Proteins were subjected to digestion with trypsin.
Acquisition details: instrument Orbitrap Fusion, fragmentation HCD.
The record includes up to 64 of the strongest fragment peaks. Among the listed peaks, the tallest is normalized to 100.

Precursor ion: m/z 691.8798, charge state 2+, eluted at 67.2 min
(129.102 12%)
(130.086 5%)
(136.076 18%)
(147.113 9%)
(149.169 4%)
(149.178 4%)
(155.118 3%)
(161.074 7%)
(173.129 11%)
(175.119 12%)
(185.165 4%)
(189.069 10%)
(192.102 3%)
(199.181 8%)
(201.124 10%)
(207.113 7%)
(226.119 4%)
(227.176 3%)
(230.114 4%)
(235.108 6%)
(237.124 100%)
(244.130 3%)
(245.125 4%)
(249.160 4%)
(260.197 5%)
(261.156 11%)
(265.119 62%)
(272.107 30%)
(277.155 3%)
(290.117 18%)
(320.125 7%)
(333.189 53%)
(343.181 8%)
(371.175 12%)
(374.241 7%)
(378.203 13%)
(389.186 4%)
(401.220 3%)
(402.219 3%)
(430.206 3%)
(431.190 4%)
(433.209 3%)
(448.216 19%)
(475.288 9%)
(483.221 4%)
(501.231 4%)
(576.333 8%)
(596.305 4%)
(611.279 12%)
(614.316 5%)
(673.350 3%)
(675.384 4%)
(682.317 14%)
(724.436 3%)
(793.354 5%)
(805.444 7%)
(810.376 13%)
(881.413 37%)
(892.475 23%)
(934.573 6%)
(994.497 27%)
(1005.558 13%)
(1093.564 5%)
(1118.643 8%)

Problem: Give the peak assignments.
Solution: 129.102 y1-H2O | 130.086 y1-NH3 | 136.076 immonium Y | 147.113 y1 | 173.129 LS-CO internal | 199.181 LL-CO internal | 201.124 LS internal | 227.176 LL internal | 230.114 TQ internal | 237.124 a2 | 244.130 y2-NH3 | 249.160 YL-CO internal | 261.156 y2 | 265.119 b2 | 277.155 YL internal | 374.241 y3 | 378.203 b3 | 475.288 y4 | 576.333 y5 | 805.444 y7 | 892.475 y8 | 1005.558 y9 | 1118.643 y10

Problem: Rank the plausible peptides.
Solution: TYLLSTQTTLNK
Confidence: 99%

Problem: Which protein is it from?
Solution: 4-hydroxy-3-methylbut-2-enyl diphosphate reductase (ispH, Q8RI52), residues 161 to 172.